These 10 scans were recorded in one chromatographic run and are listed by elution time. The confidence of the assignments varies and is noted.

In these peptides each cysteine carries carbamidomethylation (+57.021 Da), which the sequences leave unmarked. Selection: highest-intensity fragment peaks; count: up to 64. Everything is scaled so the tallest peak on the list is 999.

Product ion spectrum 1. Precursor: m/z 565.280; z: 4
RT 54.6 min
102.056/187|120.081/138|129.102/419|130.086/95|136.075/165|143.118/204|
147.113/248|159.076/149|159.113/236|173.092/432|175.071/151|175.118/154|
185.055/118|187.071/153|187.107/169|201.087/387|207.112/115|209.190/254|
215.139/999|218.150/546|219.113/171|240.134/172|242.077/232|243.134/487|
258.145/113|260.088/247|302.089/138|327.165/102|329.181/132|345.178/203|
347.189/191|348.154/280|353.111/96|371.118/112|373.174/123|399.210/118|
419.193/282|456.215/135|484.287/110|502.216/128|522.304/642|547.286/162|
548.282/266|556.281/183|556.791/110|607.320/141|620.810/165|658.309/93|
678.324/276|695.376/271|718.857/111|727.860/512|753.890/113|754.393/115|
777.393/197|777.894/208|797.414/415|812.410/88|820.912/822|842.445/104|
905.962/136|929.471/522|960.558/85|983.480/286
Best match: LEDSGISVVDEKGEPSEHSLK at M+3
Estimated confidence: 0.99
Other candidates: none
Theoretical neutral mass: 2254.0965 Da
Bonds covered: 12 of 20
Source protein: RNA polymerase sigma factor SigA (sigA, A0A3S6QT04)
Ions assigned:
102.056,imm E
129.102,y1-H2O
130.086,y1-NH3
147.113,y1
215.139,a2
240.134,internal SGI-H2O
242.077,internal DSG-H2O
243.134,b2
258.145,internal SGI
260.088,internal DSG
345.178,internal SGIS
373.174,internal DEK
399.210,y7(2+)
484.287,y4
502.216,b5
547.286,y10-H2O(2+)
620.810,y11(2+)
678.324,y12(2+)
718.857,y13-H2O(2+)
727.860,y13(2+)
777.393,y14(2+)
777.894,y14(2+) 13C
797.414,y7
820.912,y15(2+)
905.962,y17(2+)
983.480,y9

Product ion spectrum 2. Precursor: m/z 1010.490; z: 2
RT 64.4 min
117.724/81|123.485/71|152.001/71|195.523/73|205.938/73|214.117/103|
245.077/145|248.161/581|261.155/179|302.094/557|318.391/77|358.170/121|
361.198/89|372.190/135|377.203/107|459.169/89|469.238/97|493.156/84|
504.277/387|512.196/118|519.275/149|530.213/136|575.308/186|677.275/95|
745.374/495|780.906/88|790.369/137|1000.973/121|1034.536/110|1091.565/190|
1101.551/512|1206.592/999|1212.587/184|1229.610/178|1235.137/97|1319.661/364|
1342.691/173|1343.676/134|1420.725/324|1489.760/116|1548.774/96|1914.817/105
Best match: EDVDAFLQGGNKPEAAETK at M+1
Estimated confidence: 0.99
Other candidates: none
Theoretical neutral mass: 2017.9593 Da
Bonds covered: 10 of 18
Source protein: Dihydrolipoamide acetyltransferase component of pyruvate dehydrogenase complex (BSQ49_00275, A0A3Q8C899)
Ions assigned:
245.077,b2
248.161,y2
377.203,y3
459.169,b4
469.238,internal NKPE
512.196,b5-H2O
519.275,y5
530.213,b5
677.275,b6
745.374,y7
780.906,y15(2+)
790.369,b7
1000.973,prec-H2O(2+)
1101.551,y11
1212.587,y12-NH3
1229.610,y12
1342.691,y13
1489.760,y14

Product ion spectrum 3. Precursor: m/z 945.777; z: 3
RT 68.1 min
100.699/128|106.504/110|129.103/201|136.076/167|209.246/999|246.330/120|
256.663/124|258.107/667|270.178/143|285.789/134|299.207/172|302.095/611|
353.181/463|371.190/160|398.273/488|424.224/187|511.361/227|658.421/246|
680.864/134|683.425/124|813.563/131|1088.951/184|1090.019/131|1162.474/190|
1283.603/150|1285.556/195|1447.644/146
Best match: KAVVIFPEDDEGQHFDENSSSENLK at M+1
Estimated confidence: 0.60
Other candidates: none
Ions assigned:
129.103,y1-H2O
270.178,internal AVV
299.207,b3
302.095,internal DEG
398.273,b4
511.361,b5
658.421,b6
1088.951,y19(2+)
1162.474,y20(2+)
1283.603,b12-NH3

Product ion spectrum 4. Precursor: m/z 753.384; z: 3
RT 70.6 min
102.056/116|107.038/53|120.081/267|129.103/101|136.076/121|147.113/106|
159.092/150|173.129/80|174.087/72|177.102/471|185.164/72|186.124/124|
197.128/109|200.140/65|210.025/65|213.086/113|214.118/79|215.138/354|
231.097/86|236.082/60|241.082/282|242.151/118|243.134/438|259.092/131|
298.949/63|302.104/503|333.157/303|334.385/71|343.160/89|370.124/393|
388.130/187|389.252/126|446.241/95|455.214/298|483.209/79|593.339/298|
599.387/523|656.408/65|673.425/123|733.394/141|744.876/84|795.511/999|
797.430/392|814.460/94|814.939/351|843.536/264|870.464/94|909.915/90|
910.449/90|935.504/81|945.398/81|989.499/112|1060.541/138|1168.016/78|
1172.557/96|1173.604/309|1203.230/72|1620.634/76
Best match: EEEIQYAEENNIPVPINKK at M+1
Estimated confidence: 0.90
Other candidates: none
Theoretical neutral mass: 2256.1274 Da
Bonds covered: 8 of 18
Source protein: Argininosuccinate synthase (argG, A0A3S6QMH3)
Ions assigned:
102.056,a1
129.103,y1-H2O
136.076,imm Y
147.113,y1
231.097,a2
241.082,b2-H2O
259.092,b2
370.124,b3-H2O
388.130,b3
389.252,y3
483.209,b4-H2O
599.387,y5
733.394,y13(2+)
795.511,y7
814.939,y14(2+)
870.464,y15-NH3(2+)
935.504,y16(2+)

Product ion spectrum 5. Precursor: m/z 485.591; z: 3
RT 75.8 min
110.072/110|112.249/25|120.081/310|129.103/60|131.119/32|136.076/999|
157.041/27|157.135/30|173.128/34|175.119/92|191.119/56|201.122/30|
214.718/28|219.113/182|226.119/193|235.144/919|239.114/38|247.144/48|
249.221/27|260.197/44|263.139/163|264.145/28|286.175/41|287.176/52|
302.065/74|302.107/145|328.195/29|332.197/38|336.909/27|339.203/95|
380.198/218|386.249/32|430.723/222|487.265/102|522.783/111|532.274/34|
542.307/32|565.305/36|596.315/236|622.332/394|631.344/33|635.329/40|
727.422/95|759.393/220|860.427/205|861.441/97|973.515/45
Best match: YVFAITHGGYGLR at M+1
Estimated confidence: 0.99
Other candidates: none
Theoretical neutral mass: 1452.7514 Da
Bonds covered: 8 of 12
Source protein: DNA topoisomerase 4 subunit A (parC, A0A3S6QUE2)
Ions assigned:
110.072,imm H
120.081,imm F
136.076,imm Y
175.119,y1
191.119,internal FA-CO
219.113,internal FA
235.144,a2
239.114,internal TH
247.144,internal VF
263.139,b2
286.175,internal AIT
328.195,y3-NH3
332.197,internal FAI
380.198,y7(2+)
430.723,y8(2+)
487.265,y9(2+)
522.783,y10(2+)
565.305,y5
596.315,y11(2+)
622.332,y6
759.393,y7
860.427,y8
973.515,y9

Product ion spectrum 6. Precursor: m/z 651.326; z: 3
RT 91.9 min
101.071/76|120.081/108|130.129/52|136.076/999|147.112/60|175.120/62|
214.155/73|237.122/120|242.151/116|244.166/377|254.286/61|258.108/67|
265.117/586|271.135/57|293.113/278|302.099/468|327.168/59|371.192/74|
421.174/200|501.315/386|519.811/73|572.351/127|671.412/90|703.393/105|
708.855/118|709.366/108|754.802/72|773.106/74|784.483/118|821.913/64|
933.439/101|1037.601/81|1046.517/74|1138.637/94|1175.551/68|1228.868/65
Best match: YEQILQEIDDMAPTRK at M+2
Estimated confidence: 0.99
Other candidates: none
Theoretical neutral mass: 1948.9564 Da
Bonds covered: 10 of 15
Source protein: DUF1722 domain-containing protein (BSQ49_09100, A0A3Q8CME1)
Ions assigned:
101.071,imm Q
136.076,imm Y
147.112,y1
214.155,internal QI-CO
242.151,internal QI
258.108,internal EQ
265.117,a2
293.113,b2
371.192,internal EQI
421.174,b3
501.315,y4
572.351,y5
703.393,y6
708.855,y12(2+)
933.439,y8
1046.517,y9
1175.551,y10

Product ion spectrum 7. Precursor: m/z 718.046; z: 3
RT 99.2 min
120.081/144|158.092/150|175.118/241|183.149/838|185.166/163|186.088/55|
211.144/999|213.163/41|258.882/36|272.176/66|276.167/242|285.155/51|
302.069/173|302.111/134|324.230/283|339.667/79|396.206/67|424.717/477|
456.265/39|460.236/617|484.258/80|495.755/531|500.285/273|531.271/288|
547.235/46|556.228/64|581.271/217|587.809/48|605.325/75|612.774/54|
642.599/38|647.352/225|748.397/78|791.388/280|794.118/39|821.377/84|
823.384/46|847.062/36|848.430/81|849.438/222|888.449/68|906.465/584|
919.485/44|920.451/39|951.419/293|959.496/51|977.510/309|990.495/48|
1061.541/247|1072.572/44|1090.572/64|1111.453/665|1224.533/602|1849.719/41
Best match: HTDINPLGAAALAGTTFPIDR at M+1
Estimated confidence: 0.99
Other candidates: none
Theoretical neutral mass: 2150.1120 Da
Bonds covered: 14 of 20
Source protein: Argininosuccinate lyase (argH, A0A3Q8CCD7)
Ions assigned:
120.081,imm F
158.092,y1-NH3
175.118,y1
183.149,internal PL-CO
211.144,internal PL
339.667,b6(2+)
396.206,b7(2+)
424.717,b8(2+)
460.236,b9(2+)
495.755,b10(2+)
500.285,y4
531.271,b11(2+)
581.271,b5
587.809,b12(2+)
647.352,y5
748.397,y6
848.430,b8
849.438,y7
888.449,y8-H2O
906.465,y8
959.496,y9-H2O
977.510,y9
990.495,b10
1061.541,b11
1072.572,y10-H2O
1090.572,y10

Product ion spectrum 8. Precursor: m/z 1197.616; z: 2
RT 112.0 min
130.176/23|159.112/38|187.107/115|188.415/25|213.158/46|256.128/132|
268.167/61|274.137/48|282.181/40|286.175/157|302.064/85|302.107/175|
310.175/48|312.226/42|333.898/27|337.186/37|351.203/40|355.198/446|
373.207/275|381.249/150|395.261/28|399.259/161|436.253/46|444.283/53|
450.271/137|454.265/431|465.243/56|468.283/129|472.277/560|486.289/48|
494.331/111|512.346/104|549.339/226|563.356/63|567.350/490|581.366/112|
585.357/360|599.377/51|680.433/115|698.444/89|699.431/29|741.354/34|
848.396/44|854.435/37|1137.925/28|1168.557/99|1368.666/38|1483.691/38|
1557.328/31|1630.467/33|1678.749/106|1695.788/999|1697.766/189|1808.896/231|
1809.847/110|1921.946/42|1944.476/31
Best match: SVSVVIIPDDLSGQEIEFNGFK at M+1
Estimated confidence: 0.99
Other candidates: none
Theoretical neutral mass: 2392.2162 Da
Bonds covered: 13 of 21
Source protein: Pyruvate oxidase (BSQ49_08970, A0A3S6QQI6)
Ions assigned:
159.112,a2
187.107,b2
213.158,internal VI
256.128,b3-H2O
268.167,internal VSV-H2O
274.137,b3
286.175,internal VSV
312.226,internal VVI
351.203,y3
355.198,b4-H2O
373.207,b4
399.259,internal SVVI
444.283,a5
454.265,b5-H2O
465.243,y4
472.277,b5
567.350,b6-H2O
585.357,b6
680.433,b7-H2O
698.444,b7
741.354,y6
848.396,y15(2+)
854.435,y7
1168.557,y10
1368.666,y12
1483.691,y13
1678.749,y15-NH3
1695.788,y15
1921.946,y17

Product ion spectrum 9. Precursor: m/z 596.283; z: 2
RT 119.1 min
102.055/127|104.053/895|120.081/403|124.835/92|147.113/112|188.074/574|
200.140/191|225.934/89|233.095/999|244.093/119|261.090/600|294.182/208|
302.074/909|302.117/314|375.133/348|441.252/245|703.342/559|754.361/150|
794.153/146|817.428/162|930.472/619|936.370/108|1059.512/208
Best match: MENLFDFFK at M+1
Estimated confidence: 0.99
Other candidates: none
Theoretical neutral mass: 1189.5478 Da
Bonds covered: 7 of 8
Ions assigned:
102.055,imm E
104.053,imm M
120.081,imm F
147.113,y1
233.095,a2
244.093,internal EN
261.090,b2
294.182,y2
375.133,b3
441.252,y3
703.342,y5
930.472,y7
1059.512,y8

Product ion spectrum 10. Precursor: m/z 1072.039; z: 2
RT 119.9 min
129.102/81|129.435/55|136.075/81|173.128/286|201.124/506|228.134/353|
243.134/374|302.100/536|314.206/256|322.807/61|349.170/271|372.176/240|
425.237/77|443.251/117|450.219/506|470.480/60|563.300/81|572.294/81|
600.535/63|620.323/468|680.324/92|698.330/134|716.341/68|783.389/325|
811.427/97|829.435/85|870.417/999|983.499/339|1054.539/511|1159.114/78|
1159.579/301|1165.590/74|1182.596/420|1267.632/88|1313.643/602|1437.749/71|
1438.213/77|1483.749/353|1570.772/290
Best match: SILEESGLMQAISYGLTSDK at M+1
Estimated confidence: 0.99
Other candidates: none
Theoretical neutral mass: 2141.0562 Da
Bonds covered: 16 of 19
Source protein: Phenylalanine--tRNA ligase beta subunit (pheT, A0A3Q8C9C8)
Ions assigned:
129.102,y1-H2O
136.075,imm Y
173.128,a2
201.124,b2
243.134,internal LE
314.206,b3
349.170,y3
372.176,internal LEE
425.237,b4-H2O
443.251,b4
450.219,y4
563.300,y5
572.294,b5
620.323,y6
698.330,b7-H2O
716.341,b7
783.389,y7
811.427,b8-H2O
829.435,b8
870.417,y8
983.499,y9
1054.539,y10
1159.579,b11
1165.590,y11-NH3
1182.596,y11
1313.643,y12
1483.749,y14
1570.772,y15

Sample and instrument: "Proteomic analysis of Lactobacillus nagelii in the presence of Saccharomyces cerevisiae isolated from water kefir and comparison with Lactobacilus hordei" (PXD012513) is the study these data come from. Enzyme: trypsin. Fragmentation was carried out by HCD, with Q Exactive HF as the instrument.